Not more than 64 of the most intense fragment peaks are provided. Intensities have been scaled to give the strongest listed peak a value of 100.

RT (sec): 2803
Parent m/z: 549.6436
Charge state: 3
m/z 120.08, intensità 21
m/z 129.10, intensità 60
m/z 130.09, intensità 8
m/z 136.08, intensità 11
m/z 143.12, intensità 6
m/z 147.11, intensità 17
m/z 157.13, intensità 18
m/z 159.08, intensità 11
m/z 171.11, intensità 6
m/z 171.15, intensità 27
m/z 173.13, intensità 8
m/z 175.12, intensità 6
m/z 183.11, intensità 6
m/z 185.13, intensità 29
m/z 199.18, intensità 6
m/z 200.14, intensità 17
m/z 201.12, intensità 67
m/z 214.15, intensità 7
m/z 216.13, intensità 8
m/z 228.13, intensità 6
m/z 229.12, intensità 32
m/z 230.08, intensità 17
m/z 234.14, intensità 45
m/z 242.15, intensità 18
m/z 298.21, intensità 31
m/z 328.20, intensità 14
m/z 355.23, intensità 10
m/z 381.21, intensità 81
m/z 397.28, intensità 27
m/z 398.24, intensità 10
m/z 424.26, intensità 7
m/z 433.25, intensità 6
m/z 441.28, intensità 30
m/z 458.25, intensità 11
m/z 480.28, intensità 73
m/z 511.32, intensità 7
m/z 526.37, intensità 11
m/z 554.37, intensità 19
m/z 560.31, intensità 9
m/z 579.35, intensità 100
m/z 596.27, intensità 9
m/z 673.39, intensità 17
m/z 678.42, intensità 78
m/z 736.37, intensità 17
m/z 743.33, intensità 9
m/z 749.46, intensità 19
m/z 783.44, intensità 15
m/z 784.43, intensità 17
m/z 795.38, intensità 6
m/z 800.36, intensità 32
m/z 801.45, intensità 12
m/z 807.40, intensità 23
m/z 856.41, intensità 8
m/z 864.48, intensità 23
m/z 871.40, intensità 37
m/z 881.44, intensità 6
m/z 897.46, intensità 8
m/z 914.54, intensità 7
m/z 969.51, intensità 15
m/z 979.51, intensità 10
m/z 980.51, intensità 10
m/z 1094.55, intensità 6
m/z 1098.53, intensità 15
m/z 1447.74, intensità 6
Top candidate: AKQLINDN[Deamidated]AVVVFSK, 98%
Chemical formula: C74H123N19O23 | Monoisotopic mass: 1645.9039 Da | Mass error: +3.1 ppm | Explained intensity: 61% | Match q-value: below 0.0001 | From protein: Glutaredoxin domain-containing protein (SMACR_03922, A0A8S9A1F4) | Protein positions: 96-110 | Organism: Sordaria macrospora | Neutral mass: 1645.909 Da | Stretches of unproven order: A1-K2
Assignments: 147.11 -> y1; 234.14 -> y2; 381.21 -> y3; 480.28 -> y4; 579.35 -> y5; 678.42 -> y6; 749.46 -> y7; 864.48 -> y8; 979.51 -> y9; 200.14 -> b2; 328.20 -> b3; 441.28 -> b4; 554.37 -> b5; 783.44 -> b7; 969.51 -> b9; 129.10 -> y1-H2O; 130.09 -> y1-NH3; 216.13 -> y2-H2O; 183.11 -> b2-NH3; 424.26 -> b4-NH3; 881.44 -> b8-NH3; 526.37 -> a5; 143.12 -> int(AV-CO); 171.11 -> int(AV); 214.15 -> int(QL-CO); 228.13 -> int(IN); 230.08 -> int(ND); 242.15 -> int(QL); 298.21 -> int(VVV); 355.23 -> int(QLI); 433.25 -> int(VVFS); 120.08 -> imm. F; 980.51 -> y9 iso1

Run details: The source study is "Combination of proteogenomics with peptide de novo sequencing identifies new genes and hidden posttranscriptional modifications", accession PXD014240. The biological material was derived from Sordaria macrospora. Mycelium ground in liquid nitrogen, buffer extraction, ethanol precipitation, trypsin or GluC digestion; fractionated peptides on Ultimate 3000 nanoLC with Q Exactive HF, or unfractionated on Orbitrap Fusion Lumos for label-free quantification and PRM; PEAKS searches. Sample conditions: strain: R19027 (wild type); genotype: wild type; genome: PRJNA391581; material: mycelium; time: 7 days; medium: BMM liquid medium; method: trypsin digestion, pH 8. Proteolytic enzyme: trypsin.